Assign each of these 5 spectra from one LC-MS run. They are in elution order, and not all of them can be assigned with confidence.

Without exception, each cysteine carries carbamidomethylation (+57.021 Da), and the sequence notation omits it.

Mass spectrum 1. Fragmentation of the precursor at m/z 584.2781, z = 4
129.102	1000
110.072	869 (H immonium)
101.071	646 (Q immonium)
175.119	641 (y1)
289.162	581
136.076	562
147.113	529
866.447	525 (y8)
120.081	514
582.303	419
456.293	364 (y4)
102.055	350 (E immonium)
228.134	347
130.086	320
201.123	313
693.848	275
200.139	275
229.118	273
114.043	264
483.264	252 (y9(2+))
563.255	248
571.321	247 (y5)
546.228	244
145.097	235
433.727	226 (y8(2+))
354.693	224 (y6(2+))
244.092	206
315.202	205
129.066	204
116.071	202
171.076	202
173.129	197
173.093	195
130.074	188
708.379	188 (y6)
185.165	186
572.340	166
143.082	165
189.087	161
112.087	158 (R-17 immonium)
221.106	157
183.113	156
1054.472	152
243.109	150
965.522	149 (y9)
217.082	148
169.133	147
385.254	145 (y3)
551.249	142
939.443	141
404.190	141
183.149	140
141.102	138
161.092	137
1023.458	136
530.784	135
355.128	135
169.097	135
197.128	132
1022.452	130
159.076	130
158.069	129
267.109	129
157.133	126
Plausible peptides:
* [Acetyl]-M[Oxidation]HDLNTDQENLVGTHDAPIR - 90%
Chemical formula: C96H152N30O36S
Protein match: Mitotic checkpoint protein BUB3 (BUB3, O43684)
Stretches of unproven order: M1-L11, G13-T14, P18-I19

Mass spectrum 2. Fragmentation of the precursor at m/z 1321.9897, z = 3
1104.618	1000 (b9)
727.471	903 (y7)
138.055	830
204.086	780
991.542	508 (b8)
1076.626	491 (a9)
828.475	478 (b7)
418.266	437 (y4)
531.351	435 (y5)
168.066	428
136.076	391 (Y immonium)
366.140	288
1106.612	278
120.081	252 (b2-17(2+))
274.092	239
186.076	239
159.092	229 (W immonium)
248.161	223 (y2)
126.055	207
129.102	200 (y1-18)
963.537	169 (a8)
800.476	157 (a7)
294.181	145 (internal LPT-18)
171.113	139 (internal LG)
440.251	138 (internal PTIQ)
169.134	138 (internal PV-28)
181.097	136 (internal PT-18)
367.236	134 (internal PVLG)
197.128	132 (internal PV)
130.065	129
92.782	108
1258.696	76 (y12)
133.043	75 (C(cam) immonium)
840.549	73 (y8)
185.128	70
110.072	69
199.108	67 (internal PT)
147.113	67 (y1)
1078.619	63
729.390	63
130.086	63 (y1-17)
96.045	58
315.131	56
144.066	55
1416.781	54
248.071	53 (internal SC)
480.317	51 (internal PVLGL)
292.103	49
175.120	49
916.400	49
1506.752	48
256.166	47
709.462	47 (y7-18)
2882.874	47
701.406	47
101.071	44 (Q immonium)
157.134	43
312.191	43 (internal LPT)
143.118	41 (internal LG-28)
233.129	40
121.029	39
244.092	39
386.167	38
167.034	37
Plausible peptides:
* RVSWSLVYLPTIQSCWNYGFSCSSDELPVLGLTK at M+1 - 75%
* RVSWSLVYLPTIQSCWN[Deamidated]YGFSCSSDELPVLGLTK - 10%
* RVSWSLVYLPTIQ[Deamidated]SCWNYGFSCSSDELPVLGLTK - 5%
Protein match: Galectin-3-binding protein (LGALS3BP, Q08380)

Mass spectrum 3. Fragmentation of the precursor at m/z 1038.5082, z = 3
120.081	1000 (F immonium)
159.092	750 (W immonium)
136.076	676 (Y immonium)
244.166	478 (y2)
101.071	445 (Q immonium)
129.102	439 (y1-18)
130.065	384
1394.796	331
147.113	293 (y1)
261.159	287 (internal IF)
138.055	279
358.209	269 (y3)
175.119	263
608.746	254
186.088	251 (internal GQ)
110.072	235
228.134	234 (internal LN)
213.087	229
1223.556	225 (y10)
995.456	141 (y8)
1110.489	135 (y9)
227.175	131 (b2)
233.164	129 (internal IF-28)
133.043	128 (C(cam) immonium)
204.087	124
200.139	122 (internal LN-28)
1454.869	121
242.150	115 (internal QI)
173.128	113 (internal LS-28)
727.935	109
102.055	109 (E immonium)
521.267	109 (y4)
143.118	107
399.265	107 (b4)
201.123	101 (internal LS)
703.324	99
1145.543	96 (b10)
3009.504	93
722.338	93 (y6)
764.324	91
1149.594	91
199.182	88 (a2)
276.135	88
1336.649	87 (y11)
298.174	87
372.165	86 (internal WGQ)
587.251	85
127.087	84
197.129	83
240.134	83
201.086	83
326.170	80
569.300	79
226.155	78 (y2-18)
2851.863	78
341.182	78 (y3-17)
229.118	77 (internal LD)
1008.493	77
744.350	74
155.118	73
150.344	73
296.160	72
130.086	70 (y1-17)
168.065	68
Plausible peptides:
* LLTALNECTEWGQIFILDCLSNYNPK at M+1 - 80%
* LLTALNECTEWGQ[Deamidated]IFILDCLSNYNPK - 10%
A deamidated peptide is hard to tell from a heavier isotope of the unmodified one.
Protein match: AP-2 complex subunit beta (AP2B1, P63010)

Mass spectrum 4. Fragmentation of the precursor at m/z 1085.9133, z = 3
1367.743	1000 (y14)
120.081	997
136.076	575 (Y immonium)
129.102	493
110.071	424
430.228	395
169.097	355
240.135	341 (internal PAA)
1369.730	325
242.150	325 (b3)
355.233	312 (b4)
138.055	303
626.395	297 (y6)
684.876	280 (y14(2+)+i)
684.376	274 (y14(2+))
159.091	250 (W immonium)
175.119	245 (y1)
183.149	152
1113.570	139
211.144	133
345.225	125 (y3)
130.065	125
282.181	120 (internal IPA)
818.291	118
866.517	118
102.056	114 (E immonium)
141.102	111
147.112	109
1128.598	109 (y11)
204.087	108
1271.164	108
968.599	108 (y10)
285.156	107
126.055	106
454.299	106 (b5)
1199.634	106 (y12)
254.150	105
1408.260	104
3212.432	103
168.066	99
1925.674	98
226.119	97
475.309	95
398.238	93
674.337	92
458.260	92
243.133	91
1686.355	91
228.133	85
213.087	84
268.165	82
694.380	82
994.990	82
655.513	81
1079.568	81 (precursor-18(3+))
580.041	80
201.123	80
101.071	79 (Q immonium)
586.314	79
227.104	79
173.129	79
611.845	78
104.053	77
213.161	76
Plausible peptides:
* AAVLVQQWVSYADTELIPAACGATLPALGLR at M+1 - 55%
* AAVLVQQ[Deamidated]WVSYADTELIPAACGATLPALGLR - 20%
* AAVLVQ[Deamidated]QWVSYADTELIPAACGATLPALGLR - 15%
Protein match: Valine--tRNA ligase (VARS1, P26640)

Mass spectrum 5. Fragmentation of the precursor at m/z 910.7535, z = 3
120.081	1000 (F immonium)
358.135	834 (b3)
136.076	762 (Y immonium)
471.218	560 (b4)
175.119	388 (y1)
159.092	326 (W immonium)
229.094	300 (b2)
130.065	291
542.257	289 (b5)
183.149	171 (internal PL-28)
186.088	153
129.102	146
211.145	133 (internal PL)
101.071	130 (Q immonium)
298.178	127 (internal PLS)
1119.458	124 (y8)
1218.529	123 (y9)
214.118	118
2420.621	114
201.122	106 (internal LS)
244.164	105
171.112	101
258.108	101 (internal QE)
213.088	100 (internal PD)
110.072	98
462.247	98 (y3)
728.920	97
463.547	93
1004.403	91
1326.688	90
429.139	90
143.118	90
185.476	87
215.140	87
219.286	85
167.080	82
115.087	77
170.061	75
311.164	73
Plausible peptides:
* [Carbamyl]-GQELAFPLSPDWQVDYESYTWR - 90%
Chemical formula: C126H172N30O39
Protein match: Elongation factor 1-gamma (EEF1G, P26641)
Stretches of unproven order: G1-Q2, F6-Q13, D15-Y19, T20-W21

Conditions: The material is from Homo sapiens. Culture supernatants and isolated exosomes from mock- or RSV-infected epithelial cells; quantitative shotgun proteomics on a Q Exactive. Digestion of the proteins employed trypsin. The fragmentation method was HCD.